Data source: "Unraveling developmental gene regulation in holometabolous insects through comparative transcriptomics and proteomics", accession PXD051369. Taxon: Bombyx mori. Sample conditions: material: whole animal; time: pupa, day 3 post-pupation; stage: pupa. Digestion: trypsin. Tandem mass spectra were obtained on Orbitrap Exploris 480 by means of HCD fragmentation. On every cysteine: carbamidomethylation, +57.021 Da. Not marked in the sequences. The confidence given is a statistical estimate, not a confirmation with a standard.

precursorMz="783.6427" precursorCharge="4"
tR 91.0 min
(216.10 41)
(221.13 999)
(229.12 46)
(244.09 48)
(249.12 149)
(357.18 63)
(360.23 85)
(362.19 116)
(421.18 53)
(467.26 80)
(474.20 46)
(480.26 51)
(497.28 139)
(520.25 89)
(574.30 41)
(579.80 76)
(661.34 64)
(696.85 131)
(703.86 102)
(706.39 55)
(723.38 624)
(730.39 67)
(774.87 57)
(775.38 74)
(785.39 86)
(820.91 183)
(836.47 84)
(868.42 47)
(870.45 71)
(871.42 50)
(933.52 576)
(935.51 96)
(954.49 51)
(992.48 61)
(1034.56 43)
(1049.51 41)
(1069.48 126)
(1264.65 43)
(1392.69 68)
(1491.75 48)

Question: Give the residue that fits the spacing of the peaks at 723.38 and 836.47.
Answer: The gap comes to 113.09. The residue that fits is leucine or isoleucine (L/I), residue mass 113.08.

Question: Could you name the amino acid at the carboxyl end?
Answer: K (lysine).

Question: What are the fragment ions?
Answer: {"221.13": "a2", "723.38": "y7", "933.52": "y9", "820.91": "b15^2", "249.12": "b2", "497.28": "y5", "362.19": "y7^2", "703.86": "b13^2", "520.25": "int. PEHGV", "785.39": "b14^2", "360.23": "y4", "836.47": "y8", "467.26": "y9^2", "870.45": "b16^2", "1392.69": "y13", "357.18": "int. GDAI", "992.48": "b18^2", "421.18": "b4", "480.26": "y5-17", "244.09": "int. GDA", "1491.75": "y14", "229.12": "int. ID", "474.20": "b5-18", "1034.56": "y10", "574.30": "int. PLPEH", "216.10": "int. NT", "1049.51": "b19^2"}

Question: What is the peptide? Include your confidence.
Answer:
1) TFGDAIIHVSHIDYAVEDNTPLPEHGVGK | 99%